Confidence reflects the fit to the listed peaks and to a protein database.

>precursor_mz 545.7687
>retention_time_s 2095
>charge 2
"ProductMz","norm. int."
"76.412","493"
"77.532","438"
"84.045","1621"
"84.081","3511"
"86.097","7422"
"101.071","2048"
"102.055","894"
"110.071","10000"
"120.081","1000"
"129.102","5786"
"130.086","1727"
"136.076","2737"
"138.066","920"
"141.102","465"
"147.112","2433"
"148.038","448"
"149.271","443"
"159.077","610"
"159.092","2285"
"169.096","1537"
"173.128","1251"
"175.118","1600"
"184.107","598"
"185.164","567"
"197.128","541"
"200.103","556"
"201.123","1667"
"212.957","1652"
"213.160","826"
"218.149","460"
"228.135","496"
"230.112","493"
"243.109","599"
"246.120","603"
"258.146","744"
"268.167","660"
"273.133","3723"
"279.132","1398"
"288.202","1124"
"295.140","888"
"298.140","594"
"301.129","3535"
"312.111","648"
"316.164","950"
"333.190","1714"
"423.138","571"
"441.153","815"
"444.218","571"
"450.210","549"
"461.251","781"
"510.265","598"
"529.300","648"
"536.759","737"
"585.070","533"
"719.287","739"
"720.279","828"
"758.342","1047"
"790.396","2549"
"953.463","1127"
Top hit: HYSLEQWK, very high, 99%
PTMs: none; Molecular formula: C51H71N13O14; Calculated mass: 1089.5243 Da; Precursor mass error: -1.4 ppm; Explained intensity: 69%; From protein: GMP reductase 2 (GMPR2, Q32L93); Species: Bos taurus; Neutral mass: 1089.523 Da; Order not fixed by the main ion series: S3-E5
Interpreted peaks: Imm-E-H2O (84.045) | Imm-K-NH3 (84.081) | Imm-L/I (86.097) | Imm-Q (101.071) | Imm-E (102.055) | Imm-H (110.071) | y1-H2O (129.102) | y1-NH3 (130.086) | Imm-Y (136.076) | y1 (147.112) | Imm-W (159.092) | SL-CO internal (173.128) | SL internal (201.123) | a2 (273.133) | b2 (301.129) | y2-NH3 (316.164) | y2 (333.190) | y3-NH3 (444.218) | y3 (461.251) | p-H2O^2+ (536.759) | b6 (758.342) | y6 (790.396) | y7 (953.463)

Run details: Organism of origin: Bos taurus. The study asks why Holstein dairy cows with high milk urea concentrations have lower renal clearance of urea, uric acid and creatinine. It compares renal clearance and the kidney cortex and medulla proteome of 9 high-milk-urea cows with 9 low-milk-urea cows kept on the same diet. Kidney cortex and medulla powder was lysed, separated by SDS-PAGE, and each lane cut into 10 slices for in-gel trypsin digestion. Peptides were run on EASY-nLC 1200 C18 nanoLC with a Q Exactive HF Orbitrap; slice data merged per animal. Conditions of this sample: strain: German Holstein; material: kidney cortex and medulla; medium: total mixed ration, 15% crude protein. Digestion enzyme: trypsin. Which instrument? Q Exactive HF.